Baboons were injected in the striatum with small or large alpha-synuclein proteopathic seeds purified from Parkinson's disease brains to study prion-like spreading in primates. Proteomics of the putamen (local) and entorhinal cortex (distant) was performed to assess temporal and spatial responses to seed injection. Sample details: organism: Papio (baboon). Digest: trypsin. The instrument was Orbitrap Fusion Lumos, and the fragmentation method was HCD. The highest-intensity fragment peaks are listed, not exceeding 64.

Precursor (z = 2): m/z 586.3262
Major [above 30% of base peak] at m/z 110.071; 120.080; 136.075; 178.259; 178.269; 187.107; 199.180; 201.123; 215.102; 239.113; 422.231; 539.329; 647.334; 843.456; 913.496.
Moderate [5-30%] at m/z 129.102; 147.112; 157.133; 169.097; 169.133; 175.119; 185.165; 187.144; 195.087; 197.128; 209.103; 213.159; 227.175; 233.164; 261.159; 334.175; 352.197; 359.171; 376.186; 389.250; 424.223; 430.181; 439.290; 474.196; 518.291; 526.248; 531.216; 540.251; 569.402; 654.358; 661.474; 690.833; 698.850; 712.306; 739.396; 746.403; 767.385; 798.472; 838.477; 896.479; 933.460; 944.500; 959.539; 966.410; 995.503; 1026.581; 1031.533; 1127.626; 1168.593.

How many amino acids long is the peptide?
Residue count: 11.

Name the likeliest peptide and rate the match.
YGLALDPIPGR (near certain)

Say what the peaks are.
175.119 = y1; 539.329 = y5; 654.358 = y6; 838.477 = y8; 334.175 = b3; 518.291 = b5; 843.456 = b8; 136.075 = immonium Y

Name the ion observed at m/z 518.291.
Assignment for m/z 518.291: b5, i.e. the first 5 residues (YGLAL), charge 1+.